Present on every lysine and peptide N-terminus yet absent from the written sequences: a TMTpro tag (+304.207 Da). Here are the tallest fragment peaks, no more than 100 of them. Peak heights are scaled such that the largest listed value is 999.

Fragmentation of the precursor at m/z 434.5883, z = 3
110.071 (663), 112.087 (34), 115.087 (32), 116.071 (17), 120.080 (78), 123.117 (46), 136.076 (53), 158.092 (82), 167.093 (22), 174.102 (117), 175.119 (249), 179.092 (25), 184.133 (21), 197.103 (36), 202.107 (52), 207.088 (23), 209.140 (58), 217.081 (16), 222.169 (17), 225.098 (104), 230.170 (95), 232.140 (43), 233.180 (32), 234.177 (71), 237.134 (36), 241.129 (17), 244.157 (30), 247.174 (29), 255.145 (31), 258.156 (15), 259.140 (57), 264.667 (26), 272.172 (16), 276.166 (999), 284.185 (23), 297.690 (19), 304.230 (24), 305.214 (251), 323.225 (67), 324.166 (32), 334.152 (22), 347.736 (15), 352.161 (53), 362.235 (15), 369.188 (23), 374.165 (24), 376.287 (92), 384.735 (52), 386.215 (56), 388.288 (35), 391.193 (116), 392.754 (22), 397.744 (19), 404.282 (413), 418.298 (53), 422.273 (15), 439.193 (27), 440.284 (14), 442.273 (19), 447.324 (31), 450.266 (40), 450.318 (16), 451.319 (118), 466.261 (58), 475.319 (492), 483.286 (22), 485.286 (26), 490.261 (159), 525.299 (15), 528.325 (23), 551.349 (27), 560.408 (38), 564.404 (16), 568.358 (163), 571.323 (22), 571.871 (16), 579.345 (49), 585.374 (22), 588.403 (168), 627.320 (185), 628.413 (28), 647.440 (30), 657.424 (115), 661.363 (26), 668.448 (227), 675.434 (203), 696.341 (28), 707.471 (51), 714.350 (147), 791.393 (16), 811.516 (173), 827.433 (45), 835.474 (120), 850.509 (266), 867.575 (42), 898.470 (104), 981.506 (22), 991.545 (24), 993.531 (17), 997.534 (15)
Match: VALSHVDTR 99%
Elemental formula: C50[13C]7H97N15[15N]2O17 | Monoisotopic mass: 1300.7424 Da | Precursor error: +0.5 ppm | Source protein: Prostaglandin F2 receptor negative regulator (Ptgfrn, Q9WV91) | Location: 346-354 | Organism: Mus musculus | Precursor neutral mass: 1300.743 Da | Order not fixed by the main ion series: none
Fragment matches:
175.119 → y1
276.166 → y2
391.193 → y3
490.261 → y4
627.320 → y5
714.350 → y6
827.433 → y7
898.470 → y8
404.282 → b1
475.319 → b2
588.403 → b3
675.434 → b4
158.092 → y1-NH3
258.156 → y2-H2O
259.140 → y2-NH3
374.165 → y3-NH3
696.341 → y6-H2O
657.424 → b4-H2O
397.744 → b5-H2O²⁺
376.287 → a1
447.324 → a2
560.408 → a3
647.440 → a4
197.103 → int. SH-CO
207.088 → int. SH-H2O
209.140 → int. HV-CO
217.081 → int. DT
225.098 → int. SH
237.134 → int. HV
324.166 → int. SHV
352.161 → int. HVD
439.193 → int. SHVD
110.071 → H immonium
112.087 → R-NH3 immonium
305.214 → tag ion

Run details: Sample: Mus musculus. Digest: trypsin. The instrument used was Orbitrap Fusion Lumos.